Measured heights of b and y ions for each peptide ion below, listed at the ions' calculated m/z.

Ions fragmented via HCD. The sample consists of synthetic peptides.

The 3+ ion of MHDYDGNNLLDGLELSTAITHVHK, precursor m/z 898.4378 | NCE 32
peak 147.113 / 13 "y1" | peak 269.107 / 95 "b2" | peak 284.172 / 57 "y2" | peak 367.719 / 4 "y6++" | peak 383.240 / 18 "y3" | peak 384.134 / 45 "b3" | peak 403.238 / 4 "y7++" | peak 417.148 / 4 "b7++" | peak 453.761 / 6 "y8++" | peak 474.169 / 37 "b8++"
peak 497.277 / 8 "y9++" | peak 520.299 / 37 "y4" | peak 530.711 / 32 "b9++" | peak 547.197 / 11 "b4" | peak 553.819 / 6 "y10++" | peak 587.253 / 7 "b10++" | peak 618.341 / 6 "y11++" | peak 621.347 / 59 "y5" | peak 644.767 / 9 "b11++" | peak 662.224 / 34 "b5"
peak 673.278 / 18 "b12++" | peak 674.883 / 4 "y12++" | peak 703.394 / 5 "y13++" | peak 719.245 / 8 "b6" | peak 729.820 / 6 "b13++" | peak 734.431 / 41 "y6" | peak 760.907 / 4 "y14++" | peak 794.341 / 11 "b14++" | peak 805.468 / 45 "y7" | peak 833.288 / 32 "b7"
peak 850.883 / 3 "b15++" | peak 906.516 / 49 "y8" | peak 947.331 / 95 "b8" | peak 993.548 / 100 "y9" | peak 1060.415 / 75 "b9" | peak 1074.058 / 2 "y20++" | peak 1106.632 / 57 "y10" | peak 1173.499 / 31 "b10" | peak 1205.571 / 4 "b22++" | peak 1213.103 / 3 "y22++"
peak 1235.674 / 48 "y11" | peak 1288.526 / 17 "b11" | peak 1345.548 / 37 "b12" | peak 1348.758 / 7 "y12" | peak 1405.780 / 18 "y13" | peak 1458.632 / 9 "b13" | peak 1520.807 / 25 "y14" | peak 1587.674 / 12 "b14" | peak 1633.891 / 9 "y15" | peak 1700.758 / 3 "b15"

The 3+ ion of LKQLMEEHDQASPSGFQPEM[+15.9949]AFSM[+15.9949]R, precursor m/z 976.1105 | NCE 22
peak 175.119 / 4 "y1" | peak 242.186 / 13 "b2" | peak 370.245 / 7 "b3" | peak 409.186 / 15 "y3" | peak 500.715 / 35 "y8++" | peak 556.255 / 10 "y4" | peak 564.744 / 10 "y9++" | peak 614.369 / 4 "b5" | peak 626.803 / 5 "b10++" | peak 627.292 / 9 "y5"
peak 662.322 / 15 "b11++" | peak 705.838 / 25 "b12++" | peak 754.364 / 4 "b13++" | peak 758.832 / 64 "y13++" | peak 797.880 / 10 "b14++" | peak 802.348 / 15 "y14++" | peak 826.391 / 12 "b15++" | peak 872.455 / 5 "b7" | peak 899.925 / 25 "b16++" | peak 901.895 / 5 "y16++"
peak 903.370 / 3 "y7" | peak 959.409 / 4 "y17++" | peak 963.954 / 89 "b17++" | peak 1000.423 / 100 "y8" | peak 1124.541 / 4 "b9" | peak 1128.481 / 12 "y9" | peak 1323.636 / 10 "b11" | peak 1332.571 / 5 "y11" | peak 1343.073 / 4 "y23++" | peak 1410.668 / 31 "b12"
peak 1516.656 / 7 "y13"

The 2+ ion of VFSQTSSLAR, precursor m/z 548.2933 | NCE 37
peak 175.119 / 12 "y1" | peak 246.156 / 5 "y2" | peak 247.144 / 21 "b2" | peak 267.156 / 1 "y5++" | peak 334.176 / 3 "b3" | peak 359.240 / 4 "y3" | peak 381.709 / 1 "y7++" | peak 425.225 / 1 "y8++" | peak 446.272 / 9 "y4" | peak 462.235 / 1 "b4"
peak 533.304 / 26 "y5" | peak 634.352 / 49 "y6" | peak 762.410 / 19 "y7" | peak 849.442 / 100 "y8" | peak 850.430 / 23 "b8" | peak 996.511 / 13 "y9"

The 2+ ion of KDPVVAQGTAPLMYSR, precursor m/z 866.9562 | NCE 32
peak 175.119 / 11 "y1" | peak 244.129 / 14 "b2" | peak 425.214 / 4 "y3" | peak 440.250 / 15 "b4" | peak 539.319 / 8 "b5" | peak 745.395 / 12 "y14++" | peak 766.392 / 22 "y6" | peak 837.429 / 12 "y7" | peak 938.476 / 13 "y8" | peak 995.498 / 62 "y9"
peak 1123.556 / 40 "y10" | peak 1194.594 / 100 "y11" | peak 1293.662 / 54 "y12" | peak 1392.730 / 8 "y13" | peak 1489.783 / 25 "y14" | peak 1604.810 / 8 "y15"

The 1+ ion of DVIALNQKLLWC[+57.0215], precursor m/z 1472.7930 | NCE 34
peak 179.048 / 2 "y1" | peak 215.103 / 16 "b2" | peak 328.187 / 55 "b3" | peak 365.128 / 7 "y2" | peak 399.224 / 100 "b4" | peak 478.212 / 3 "y3" | peak 512.308 / 36 "b5" | peak 591.296 / 2 "y4" | peak 626.351 / 17 "b6" | peak 719.391 / 22 "y5"
peak 754.409 / 27 "b7" | peak 847.449 / 6 "y6" | peak 882.504 / 9 "b8" | peak 961.492 / 6 "y7" | peak 995.588 / 76 "b9" | peak 1074.576 / 3 "y8" | peak 1108.672 / 29 "b10" | peak 1145.614 / 1 "y9" | peak 1294.752 / 5 "b11"

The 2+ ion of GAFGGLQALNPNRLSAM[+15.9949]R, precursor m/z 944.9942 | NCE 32
peak 175.119 / 100 "y1" | peak 276.134 / 8 "b3" | peak 333.156 / 8 "b4" | peak 390.177 / 22 "b5" | peak 480.223 / 13 "y4" | peak 503.261 / 34 "b6" | peak 537.777 / 6 "y9++" | peak 593.308 / 5 "y5" | peak 594.319 / 7 "y10++" | peak 629.838 / 6 "y11++"
peak 631.320 / 20 "b7" | peak 693.867 / 6 "y12++" | peak 702.357 / 36 "b8" | peak 807.431 / 10 "y15++" | peak 815.441 / 31 "b9" | peak 880.965 / 5 "y16++" | peak 929.484 / 20 "b10" | peak 960.504 / 7 "y8" | peak 1296.681 / 18 "b13" | peak 1409.765 / 13 "b14"
peak 1496.797 / 10 "b15" | peak 1567.834 / 11 "b16" | peak 1714.869 / 13 "b17"

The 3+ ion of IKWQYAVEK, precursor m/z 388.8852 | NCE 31
peak 147.113 / 100 "y1" | peak 188.116 / 12 "y3++" | peak 242.186 / 23 "b2" | peak 276.155 / 73 "y2" | peak 375.224 / 41 "y3" | peak 446.261 / 73 "y4" | peak 526.282 / 90 "y8++" | peak 609.324 / 45 "y5" | peak 737.383 / 27 "y6" | peak 923.462 / 39 "y7"

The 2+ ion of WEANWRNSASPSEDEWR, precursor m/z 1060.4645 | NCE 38
peak 175.119 / 64 "y1" | peak 316.129 / 29 "b2" | peak 361.198 / 100 "y2" | peak 387.166 / 12 "b3" | peak 490.241 / 66 "y3" | peak 501.209 / 5 "b4" | peak 605.268 / 21 "y4" | peak 902.904 / 28 "y15++" | peak 918.395 / 30 "y7" | peak 1005.427 / 15 "y8"
peak 1044.465 / 4 "b8" | peak 1076.464 / 15 "y9" | peak 1163.496 / 7 "y10" | peak 1202.534 / 16 "b10" | peak 1277.539 / 18 "y11" | peak 1630.688 / 14 "b14"

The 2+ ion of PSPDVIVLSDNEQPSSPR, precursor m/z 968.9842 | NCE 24
peak 175.119 / 6 "y1" | peak 185.092 / 10 "b2" | peak 272.172 / 23 "y2" | peak 359.204 / 9 "y3" | peak 397.172 / 22 "b4" | peak 446.236 / 5 "y4" | peak 496.240 / 46 "b5" | peak 543.289 / 100 "y5" | peak 609.324 / 59 "b6" | peak 671.347 / 22 "y6"
peak 708.393 / 50 "b7" | peak 800.390 / 12 "y7" | peak 821.477 / 42 "b8" | peak 876.942 / 38 "y16++" | peak 908.509 / 10 "b9" | peak 914.433 / 19 "y8" | peak 1029.460 / 27 "y9" | peak 1116.492 / 80 "y10" | peak 1229.576 / 71 "y11" | peak 1266.621 / 7 "b12"
peak 1328.644 / 59 "y12" | peak 1394.680 / 18 "b13" | peak 1441.728 / 33 "y13" | peak 1540.797 / 7 "y14"

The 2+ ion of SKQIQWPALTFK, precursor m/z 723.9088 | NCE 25
peak 147.113 / 30 "y1" | peak 216.134 / 53 "b2" | peak 294.181 / 25 "y2" | peak 344.193 / 52 "b3" | peak 395.229 / 26 "y3" | peak 457.277 / 37 "b4" | peak 470.256 / 7 "b8++" | peak 585.336 / 40 "b5" | peak 616.345 / 10 "y10++" | peak 676.403 / 100 "y6"
peak 680.393 / 21 "y11++" | peak 771.415 / 36 "b6" | peak 862.482 / 73 "y7" | peak 990.541 / 73 "y8" | peak 1052.589 / 18 "b9" | peak 1103.625 / 71 "y9" | peak 1231.683 / 48 "y10"

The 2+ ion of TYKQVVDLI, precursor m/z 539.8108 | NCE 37
peak 132.102 / 100 "y1" | peak 245.186 / 36 "y2" | peak 265.118 / 20 "b2" | peak 310.674 / 4 "b5++" | peak 360.208 / 2 "b6++" | peak 360.213 / 2 "y3" | peak 393.213 / 23 "b3" | peak 417.721 / 6 "b7++" | peak 459.281 / 3 "y4" | peak 474.263 / 3 "b8++"
peak 521.272 / 78 "b4" | peak 620.340 / 63 "b5" | peak 719.409 / 13 "b6" | peak 814.503 / 7 "y7" | peak 834.436 / 43 "b7" | peak 947.520 / 3 "b8"

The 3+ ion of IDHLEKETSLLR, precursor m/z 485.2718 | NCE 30
peak 175.119 / 22 "y1" | peak 229.118 / 15 "b2" | peak 240.134 / 8 "b4++" | peak 288.203 / 26 "y2" | peak 295.187 / 3 "y5++" | peak 359.708 / 1 "y6++" | peak 366.177 / 49 "b3" | peak 401.287 / 30 "y3" | peak 423.756 / 16 "y7++" | peak 433.224 / 15 "b7++"
peak 479.261 / 75 "b4" | peak 483.748 / 7 "b8++" | peak 488.319 / 80 "y4" | peak 544.819 / 32 "y9++" | peak 589.367 / 100 "y5" | peak 608.304 / 23 "b5" | peak 613.349 / 71 "y10++" | peak 670.862 / 81 "y11++" | peak 718.409 / 48 "y6" | peak 736.399 / 8 "b6"
peak 846.504 / 16 "y7" | peak 975.547 / 24 "y8" | peak 1088.631 / 13 "y9"